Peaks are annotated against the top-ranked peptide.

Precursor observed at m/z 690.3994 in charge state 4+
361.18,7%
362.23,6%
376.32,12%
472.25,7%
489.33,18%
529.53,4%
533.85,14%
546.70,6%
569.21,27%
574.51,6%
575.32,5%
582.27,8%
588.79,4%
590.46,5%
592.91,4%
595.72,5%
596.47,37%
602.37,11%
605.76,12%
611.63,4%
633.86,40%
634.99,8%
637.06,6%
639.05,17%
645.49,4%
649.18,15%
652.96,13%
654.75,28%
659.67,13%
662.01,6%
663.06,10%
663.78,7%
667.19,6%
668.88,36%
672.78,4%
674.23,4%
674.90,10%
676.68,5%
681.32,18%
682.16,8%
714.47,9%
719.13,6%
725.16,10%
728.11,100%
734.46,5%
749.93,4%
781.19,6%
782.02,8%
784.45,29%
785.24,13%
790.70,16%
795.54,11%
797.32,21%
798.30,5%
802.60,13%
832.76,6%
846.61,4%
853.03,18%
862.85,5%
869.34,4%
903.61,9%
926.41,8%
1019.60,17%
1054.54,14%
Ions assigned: 376.32 is y1 | 472.25 is b2 | 533.85 is y8++ | 569.21 is b3 | 596.47 is b8++ | 652.96 is b9++ | 654.75 is y10++ or y15+++ | 714.47 is y5 | 728.11 is y11++ | 784.45 is y12++ | 790.70 is b11++ | 797.32 is b5 | 798.30 is b5 13C | 853.03 is y13++ | 926.41 is b6 | 1054.54 is b7
Top hit: (+229.16)-QNPLDEQHIFQLPVRPAAVK(+229.16)
Estimated confidence: 0.99
PTMs: a TMT 6/10/11-plex tag on the N-terminus and a TMT 6/10/11-plex tag on K20; Chemical formula: C120[13C]8H206N32[15N]2O33; Precursor mass error: -0.4 ppm; Bonds covered: 11 of 19; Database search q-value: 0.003; Order taken from the database: Q1-N2, L4-D5, F10-Q11, P13-R15, P16-V19

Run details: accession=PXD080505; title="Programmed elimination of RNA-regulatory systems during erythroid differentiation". The study's record names Homo sapiens and Mus musculus. Recorded for this sample: material: sorted blood reticulocytes; method: TMT multiplexed, SPS-MS3 with FAIMS; fraction: BPRP fraction 12. Proteolytic enzyme: trypsin. Fragment ions were generated by CID. MS2 resolution: low (0.5 m/z tolerance).